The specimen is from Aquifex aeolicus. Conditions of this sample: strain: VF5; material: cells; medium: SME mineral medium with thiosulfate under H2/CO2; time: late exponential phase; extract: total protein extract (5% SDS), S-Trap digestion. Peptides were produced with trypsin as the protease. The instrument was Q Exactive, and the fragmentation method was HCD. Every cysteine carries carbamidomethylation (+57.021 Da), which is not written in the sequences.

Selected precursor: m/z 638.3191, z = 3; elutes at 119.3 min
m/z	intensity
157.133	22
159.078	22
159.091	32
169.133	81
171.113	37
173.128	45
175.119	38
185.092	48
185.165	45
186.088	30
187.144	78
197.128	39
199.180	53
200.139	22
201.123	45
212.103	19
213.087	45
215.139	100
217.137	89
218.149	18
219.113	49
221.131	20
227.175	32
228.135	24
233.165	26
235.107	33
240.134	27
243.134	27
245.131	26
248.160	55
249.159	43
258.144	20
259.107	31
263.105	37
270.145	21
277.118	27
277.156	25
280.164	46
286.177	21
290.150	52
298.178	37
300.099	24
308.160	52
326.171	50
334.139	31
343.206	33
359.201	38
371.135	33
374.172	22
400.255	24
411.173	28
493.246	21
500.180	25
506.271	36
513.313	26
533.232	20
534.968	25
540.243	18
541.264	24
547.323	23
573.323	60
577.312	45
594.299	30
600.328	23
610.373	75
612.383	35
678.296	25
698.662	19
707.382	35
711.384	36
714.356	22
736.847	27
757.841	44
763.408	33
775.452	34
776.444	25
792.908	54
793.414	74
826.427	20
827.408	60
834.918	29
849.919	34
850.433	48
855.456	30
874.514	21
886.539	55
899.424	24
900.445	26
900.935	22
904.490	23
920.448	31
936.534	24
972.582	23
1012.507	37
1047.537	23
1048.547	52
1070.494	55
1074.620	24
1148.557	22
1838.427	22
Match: IMEIVEKN[Deamidated]GSSFAFPSR
How sure: 40%
Precursor neutral mass: 1911.935 Da
Fragment assignments: 175.119 y1 +R, 359.201 y3 +PS, 506.271 y4 +F, 577.312 y5 +A, 1070.494 y10, 834.918 y15^2, 900.445 y16^2 +M, 245.131 b2 +IM, 374.172 b3 +E, 793.414 y7-H2O, 826.427 b7-NH3, 217.137 a2